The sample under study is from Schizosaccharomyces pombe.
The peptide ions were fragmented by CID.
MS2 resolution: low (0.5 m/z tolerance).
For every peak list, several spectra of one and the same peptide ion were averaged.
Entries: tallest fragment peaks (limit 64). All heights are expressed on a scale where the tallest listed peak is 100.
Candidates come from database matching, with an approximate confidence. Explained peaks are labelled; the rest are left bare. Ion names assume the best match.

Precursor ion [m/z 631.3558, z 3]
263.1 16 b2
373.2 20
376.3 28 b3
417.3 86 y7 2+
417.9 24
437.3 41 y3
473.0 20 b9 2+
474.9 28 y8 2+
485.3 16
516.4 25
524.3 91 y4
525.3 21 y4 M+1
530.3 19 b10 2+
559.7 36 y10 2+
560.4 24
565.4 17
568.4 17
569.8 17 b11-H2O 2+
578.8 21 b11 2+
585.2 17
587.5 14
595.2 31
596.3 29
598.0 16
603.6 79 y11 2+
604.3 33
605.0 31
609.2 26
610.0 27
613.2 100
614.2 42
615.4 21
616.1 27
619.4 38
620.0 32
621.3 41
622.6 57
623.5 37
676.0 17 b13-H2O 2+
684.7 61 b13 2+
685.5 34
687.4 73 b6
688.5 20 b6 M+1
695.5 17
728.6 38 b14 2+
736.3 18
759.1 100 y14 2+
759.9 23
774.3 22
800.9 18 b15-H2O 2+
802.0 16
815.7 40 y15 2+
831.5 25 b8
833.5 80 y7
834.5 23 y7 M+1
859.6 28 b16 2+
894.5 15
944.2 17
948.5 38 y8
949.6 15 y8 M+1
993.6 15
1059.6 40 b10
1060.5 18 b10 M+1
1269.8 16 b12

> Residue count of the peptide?
Peptide length = 17 residues.

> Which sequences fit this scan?
VYLPTISGLDPLVSYVR
ID confidence: near certain
Alternative assignments: none found

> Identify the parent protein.
Putative coatomer subunit alpha (SPBPJ4664.04, Q96WV5), residues 957 to 973.